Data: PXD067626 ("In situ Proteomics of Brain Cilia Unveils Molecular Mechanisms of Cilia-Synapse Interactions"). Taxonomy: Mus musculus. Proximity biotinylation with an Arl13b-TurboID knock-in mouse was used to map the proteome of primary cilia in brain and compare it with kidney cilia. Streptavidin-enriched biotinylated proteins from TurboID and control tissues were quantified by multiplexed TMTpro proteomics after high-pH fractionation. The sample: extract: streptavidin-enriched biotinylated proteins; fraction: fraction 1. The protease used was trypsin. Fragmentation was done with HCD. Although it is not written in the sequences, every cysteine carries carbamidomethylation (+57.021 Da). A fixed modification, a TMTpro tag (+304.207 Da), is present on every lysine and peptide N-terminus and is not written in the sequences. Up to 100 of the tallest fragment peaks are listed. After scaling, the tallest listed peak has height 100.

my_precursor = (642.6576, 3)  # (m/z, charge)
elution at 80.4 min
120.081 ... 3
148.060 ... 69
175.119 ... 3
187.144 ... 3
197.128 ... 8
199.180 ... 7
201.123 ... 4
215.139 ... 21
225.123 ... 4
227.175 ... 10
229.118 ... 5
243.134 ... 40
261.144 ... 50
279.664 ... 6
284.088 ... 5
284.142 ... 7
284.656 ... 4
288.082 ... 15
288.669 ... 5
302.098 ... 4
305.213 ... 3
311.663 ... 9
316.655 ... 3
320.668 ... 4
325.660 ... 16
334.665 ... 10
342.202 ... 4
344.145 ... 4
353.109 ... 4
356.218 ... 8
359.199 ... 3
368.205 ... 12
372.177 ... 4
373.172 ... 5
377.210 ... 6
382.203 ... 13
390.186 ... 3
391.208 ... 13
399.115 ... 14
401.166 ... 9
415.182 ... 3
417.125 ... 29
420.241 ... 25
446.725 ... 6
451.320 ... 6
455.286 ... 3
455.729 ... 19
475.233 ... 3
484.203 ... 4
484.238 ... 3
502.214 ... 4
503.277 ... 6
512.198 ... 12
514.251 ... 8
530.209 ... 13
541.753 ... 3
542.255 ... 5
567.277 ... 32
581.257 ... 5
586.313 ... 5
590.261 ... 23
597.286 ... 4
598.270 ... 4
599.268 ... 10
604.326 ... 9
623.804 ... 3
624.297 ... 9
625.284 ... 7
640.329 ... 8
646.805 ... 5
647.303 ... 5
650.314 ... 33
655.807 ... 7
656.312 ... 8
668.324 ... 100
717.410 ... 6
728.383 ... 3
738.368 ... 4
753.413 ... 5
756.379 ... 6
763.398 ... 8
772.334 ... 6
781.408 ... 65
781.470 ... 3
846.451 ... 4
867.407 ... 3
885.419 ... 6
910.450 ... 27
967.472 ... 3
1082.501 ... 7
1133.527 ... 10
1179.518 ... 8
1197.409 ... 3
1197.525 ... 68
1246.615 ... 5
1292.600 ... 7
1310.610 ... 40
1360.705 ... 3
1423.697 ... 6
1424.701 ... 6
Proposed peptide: DM[Oxidation]TLEGDDLILEIE, probability 99%
Elemental formula: C76[13C]7H137N15[15N]2O32S; Calculated mass: 1924.9512 Da; Error: -0.1 ppm; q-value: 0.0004; Stretches of unproven order: none
Peak identities: 668.324 = b(3), 148.060 = y(1), 1197.525 = b(8), 781.408 = b(4), 261.144 = y(2), 243.134 = y(2)-18, 1310.610 = b(9), 650.314 = b(3)-18, 567.277 = b(2), 417.125 = internal-EGDD, 910.450 = b(5), 420.241 = b(1), 215.139 = internal-TL, 288.082 = internal-GDD, 1133.527 = b(8)-64, 227.175 = internal-LI, 604.326 = b(3)-64, 401.166 = internal-GDDL, 763.398 = b(4)-18, 640.329 = a(3), 197.128 = internal-TL-18, 1179.518 = b(8)-18, 356.218 = internal-ILE, 199.180 = internal-LI-28, 1082.501 = b(7), 1292.600 = b(9)-18, 1424.701 = b(10) isotope, 1423.697 = b(10), 503.277 = b(2)-64, 717.410 = b(4)-64, 753.413 = a(4), 229.118 = internal-DL, 284.088 = internal-EGD-18, 1246.615 = b(9)-64, 372.177 = y(3)-18, 846.451 = b(5)-64, 302.098 = internal-EGD, 344.145 = internal-DDL, 342.202 = internal-DLI, 201.123 = internal-DL-28, 187.144 = internal-TL-28, 415.182 = internal-LEGD, 967.472 = b(6), 455.286 = internal-DLIL, 305.213 = whole tag, 390.186 = y(3)